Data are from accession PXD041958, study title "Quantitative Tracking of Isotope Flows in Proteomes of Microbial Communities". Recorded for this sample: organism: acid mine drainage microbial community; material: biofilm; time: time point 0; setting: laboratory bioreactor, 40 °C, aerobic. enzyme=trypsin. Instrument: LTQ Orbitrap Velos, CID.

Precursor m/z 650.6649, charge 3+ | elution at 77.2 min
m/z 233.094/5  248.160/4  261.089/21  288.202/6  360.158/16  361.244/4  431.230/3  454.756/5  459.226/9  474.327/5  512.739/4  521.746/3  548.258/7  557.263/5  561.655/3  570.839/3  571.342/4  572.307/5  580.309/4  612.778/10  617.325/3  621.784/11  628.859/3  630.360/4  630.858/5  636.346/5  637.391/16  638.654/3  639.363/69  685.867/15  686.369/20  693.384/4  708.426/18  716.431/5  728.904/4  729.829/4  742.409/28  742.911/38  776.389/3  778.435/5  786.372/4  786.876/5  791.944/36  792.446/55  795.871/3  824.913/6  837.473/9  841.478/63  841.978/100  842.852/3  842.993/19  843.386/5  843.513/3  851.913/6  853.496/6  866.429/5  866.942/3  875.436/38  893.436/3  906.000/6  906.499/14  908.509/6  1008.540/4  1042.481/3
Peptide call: SITPHTEFEAEAYILTK, confident
Modified residues: none | Chemical formula: C89H136N20O29 | Calculated mass: 1948.9782 Da | Precursor error: -2.7 ppm | Matched intensity: 23% | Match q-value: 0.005
Fragment annotation:
m/z 233.094/5 [?]  248.160/4 [y2]  261.089/21 [?]  288.202/6 [?]  360.158/16 [?]  361.244/4 [y3]  431.230/3 [?]  454.756/5 [y8++]  459.226/9 [?]  474.327/5 [y4]  512.739/4 [b9-H2O++]  521.746/3 [b9++]  548.258/7 [b10-H2O++]  557.263/5 [b10++]  561.655/3 [?]  570.839/3 [?]  571.342/4 [?]  572.307/5 [?]  580.309/4 [?]  612.778/10 [b11-H2O++]  617.325/3 [?]  621.784/11 [b11++]  628.859/3 [?]  630.360/4 [?]  630.858/5 [?]  636.346/5 [?]  637.391/16 [y5]  638.654/3 [?]  639.363/69 [?]  685.867/15 [?]  686.369/20 [?]  693.384/4 [?]  708.426/18 [y6]  716.431/5 [?]  728.904/4 [?]  729.829/4 [b13-H2O++]  742.409/28 [?]  742.911/38 [?]  776.389/3 [y13++]  778.435/5 [?]  786.372/4 [b14-H2O++]  786.876/5 [b14-H2O++ isotope]  791.944/36 [?]  792.446/55 [?]  795.871/3 [?]  824.913/6 [y14++]  837.473/9 [y7]  841.478/63 [?]  841.978/100 [?]  842.852/3 [?]  842.993/19 [?]  843.386/5 [?]  843.513/3 [?]  851.913/6 [b15++]  853.496/6 [?]  866.429/5 [y15-H2O++]  866.942/3 [?]  875.436/38 [y15++]  893.436/3 [b16-H2O++]  906.000/6 [?]  906.499/14 [?]  908.509/6 [y8]  1008.540/4 [?]  1042.481/3 [b9]